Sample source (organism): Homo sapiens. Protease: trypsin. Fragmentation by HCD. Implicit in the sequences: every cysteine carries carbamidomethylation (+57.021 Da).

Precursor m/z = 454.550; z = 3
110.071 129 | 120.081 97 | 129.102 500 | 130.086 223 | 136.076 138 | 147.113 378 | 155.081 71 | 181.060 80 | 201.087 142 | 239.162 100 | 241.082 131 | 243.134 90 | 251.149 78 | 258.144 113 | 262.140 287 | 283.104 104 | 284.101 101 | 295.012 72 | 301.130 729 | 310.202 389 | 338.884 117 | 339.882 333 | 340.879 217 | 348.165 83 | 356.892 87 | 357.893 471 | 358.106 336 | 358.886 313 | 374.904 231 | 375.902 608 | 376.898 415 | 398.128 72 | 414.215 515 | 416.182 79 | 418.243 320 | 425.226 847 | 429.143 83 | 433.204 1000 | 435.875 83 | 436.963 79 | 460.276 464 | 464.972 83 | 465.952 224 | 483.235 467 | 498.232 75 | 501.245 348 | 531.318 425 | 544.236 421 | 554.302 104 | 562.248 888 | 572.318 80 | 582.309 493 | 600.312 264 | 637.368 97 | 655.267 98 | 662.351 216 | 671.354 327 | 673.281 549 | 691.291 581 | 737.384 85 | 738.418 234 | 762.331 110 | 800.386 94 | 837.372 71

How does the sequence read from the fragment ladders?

Precursor record: m/z 454.550 | charge 3+ | neutral mass 1360.628 Da.

The y ladder begins at 19.018 (water plus a proton) and is read from the C-terminus:
y1 147.113: +128.095 = K
y2 262.140: +115.027 = D
y4 433.204: +171.064 = tentatively G + N, order unknown
y5 562.248: +129.044 = E
y6 691.291: +129.043 = E
y7 762.331: +71.040 = A
From the last y ion to the intact peptide (MH+): 599.30 = a gap, left open

The b series is read from the N-terminus and starts from a proton (1.007):
b2 301.130: +300.123 = tentatively H + Y, or N + W, order unknown
b3 414.215: +113.085 = L/I
b4 501.245: +87.030 = S
b5 600.312: +99.067 = V
b6 671.354: +71.042 = A
b7 800.386: +129.032 = E

These steps get as far as [300.123]LSVAEE[171.064]DK, leaving the gaps open. L stands for leucine or isoleucine, which have the same mass.

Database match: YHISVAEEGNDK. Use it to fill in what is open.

- YH: calculated 300.122, observed 300.123
- GN: calculated 171.064, observed 171.064
Total: 1360.626 Da calculated, 1360.628 Da from the precursor.

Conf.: 0.99
Identified fragments: H immonium = 110.07, y1-18 = 129.10, y1-17 = 130.09, Y immonium = 136.08, y1 = 147.11, internal AE = 201.09, internal HI = 251.15, internal SVA = 258.14, y2 = 262.14, b2 = 301.13, b3 = 414.22, y4-17 = 416.18, y4 = 433.20, b4-18 = 483.24, b4 = 501.25, y5-18 = 544.24, y5 = 562.25, a5 = 572.32, b5-18 = 582.31, b5 = 600.31, b6 = 671.35, y6-18 = 673.28, y6 = 691.29, y7 = 762.33, b7 = 800.39